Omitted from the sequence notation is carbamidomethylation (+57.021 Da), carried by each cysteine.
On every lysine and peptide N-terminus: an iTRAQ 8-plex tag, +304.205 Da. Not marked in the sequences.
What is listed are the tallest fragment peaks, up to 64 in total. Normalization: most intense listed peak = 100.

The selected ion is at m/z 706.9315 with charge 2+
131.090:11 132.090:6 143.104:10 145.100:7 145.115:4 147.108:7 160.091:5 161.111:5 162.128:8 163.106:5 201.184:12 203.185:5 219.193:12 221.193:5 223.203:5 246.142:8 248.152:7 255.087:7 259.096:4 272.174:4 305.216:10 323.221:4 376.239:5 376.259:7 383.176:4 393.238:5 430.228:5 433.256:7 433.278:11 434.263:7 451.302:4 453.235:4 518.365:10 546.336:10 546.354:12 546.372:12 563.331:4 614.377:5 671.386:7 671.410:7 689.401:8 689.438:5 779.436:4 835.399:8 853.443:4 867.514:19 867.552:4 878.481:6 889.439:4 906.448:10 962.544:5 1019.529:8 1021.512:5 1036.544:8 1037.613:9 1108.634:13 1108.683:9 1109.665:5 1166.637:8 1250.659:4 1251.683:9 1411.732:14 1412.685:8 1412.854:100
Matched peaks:
mz,ion
614.377,y2
671.410,y3
867.514,y5
434.263,y5++
1037.613,y7
433.278,b2
546.354,b3
962.544,b7
518.365,a3
1412.854,precursor
Shortlist:
1. AGLPVGYK | confident
Chemical formula: C52[13C]14H109N15[15N]2O16
Precursor mass error: -11.6 ppm
Cleavages seen: 6 of 7
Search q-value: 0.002
Precursor neutral mass: 1411.848 Da
Order not fixed by the main ion series: P4-V5

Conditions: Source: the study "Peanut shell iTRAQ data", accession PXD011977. Species of origin: Arachis hypogaea. Conditions of this sample: run type: fraction series; material: shell; extract: high-pH reversed-phase peptide fraction; itraq channels: mixed treatment conditions. Proteins were digested with trypsin. MS/MS acquired on TripleTOF 5600.